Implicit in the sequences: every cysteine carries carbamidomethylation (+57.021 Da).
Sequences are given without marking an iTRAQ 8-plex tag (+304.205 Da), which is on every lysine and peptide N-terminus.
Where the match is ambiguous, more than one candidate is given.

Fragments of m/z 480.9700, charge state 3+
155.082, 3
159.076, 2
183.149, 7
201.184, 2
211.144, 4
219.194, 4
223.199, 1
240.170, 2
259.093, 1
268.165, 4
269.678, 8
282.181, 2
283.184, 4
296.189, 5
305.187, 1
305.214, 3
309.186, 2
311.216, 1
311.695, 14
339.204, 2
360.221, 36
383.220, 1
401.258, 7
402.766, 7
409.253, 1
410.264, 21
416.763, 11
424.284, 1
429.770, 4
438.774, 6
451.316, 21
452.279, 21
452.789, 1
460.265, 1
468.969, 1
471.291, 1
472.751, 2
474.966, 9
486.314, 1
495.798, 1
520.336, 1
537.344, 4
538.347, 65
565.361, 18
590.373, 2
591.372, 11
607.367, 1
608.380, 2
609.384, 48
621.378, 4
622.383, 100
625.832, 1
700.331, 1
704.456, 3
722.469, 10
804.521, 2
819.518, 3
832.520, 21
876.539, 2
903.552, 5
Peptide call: FLGPLASK
Probability correct: 0.99
Mods: only the fixed ones; Chemical formula: C54[13C]14H113N15[15N]2O16; Matched intensity: 78%; Precursor neutral mass: 1439.888 Da
Fragment ions:
155.082: internal-GP
159.076: internal-AS
183.149: internal-PL-CO
211.144: internal-PL
268.165: internal-LGP
269.678: y2++
282.181: internal-PLA
296.189: y3-H2O++
401.258: y5-H2O++
410.264: y5++
424.284: a1+
429.770: y6-H2O++
438.774: y6++
451.316: y1+
452.279: b1+
474.966: precursor-H2O+++
486.314: y7-H2O++
520.336: y2-H2O+
538.347: y2+
565.361: b2+
591.372: y3-H2O+
609.384: y3+
622.383: b3+
704.456: y4-H2O+
722.469: y4+
804.521: a5+
819.518: y5+
832.520: b5+
876.539: y6+
903.552: b6+

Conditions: Sample species: Phaeodactylum tricornutum. The sample: material: cells. Proteins were subjected to digestion with trypsin. The spectra were recorded on LTQ Orbitrap Velos.